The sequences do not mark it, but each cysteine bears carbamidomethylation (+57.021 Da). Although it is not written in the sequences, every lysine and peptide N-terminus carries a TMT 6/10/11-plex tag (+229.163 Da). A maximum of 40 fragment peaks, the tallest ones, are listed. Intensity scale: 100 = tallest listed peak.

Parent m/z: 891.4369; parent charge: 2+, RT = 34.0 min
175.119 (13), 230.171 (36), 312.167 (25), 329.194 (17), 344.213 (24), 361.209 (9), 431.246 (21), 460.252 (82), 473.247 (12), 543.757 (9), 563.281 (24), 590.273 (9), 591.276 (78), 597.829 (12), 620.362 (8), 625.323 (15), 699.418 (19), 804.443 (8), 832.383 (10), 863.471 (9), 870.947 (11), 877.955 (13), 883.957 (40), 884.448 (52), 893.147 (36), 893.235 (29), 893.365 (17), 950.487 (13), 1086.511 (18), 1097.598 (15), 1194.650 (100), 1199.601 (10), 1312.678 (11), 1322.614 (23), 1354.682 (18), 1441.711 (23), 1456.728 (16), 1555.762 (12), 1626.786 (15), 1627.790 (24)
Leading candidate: MYTPLDQEDPSTR
Reliability: 90%
Molecular formula: C73[13C]4H121N18[15N]O27S; Calculated mass: 1780.8505 Da; Intensity explained: 21%; Bond coverage: 5 of 12; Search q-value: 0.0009
Labelled peaks: 175.119 y1; 460.252 y4; 832.383 y7; 361.209 b1; 625.323 b3; 950.487 b6; 1322.614 b9; 230.171 intact tag

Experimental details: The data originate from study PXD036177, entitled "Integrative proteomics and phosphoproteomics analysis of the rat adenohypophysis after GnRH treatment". The sample was prepared from Rattus norvegicus. Conditions of this sample: material: adenohypophysis; multiplexed conditions: negative control and GnRH (gonadorelin) treated. Cleavage enzyme: trypsin. Measured on Q Exactive HF (HCD).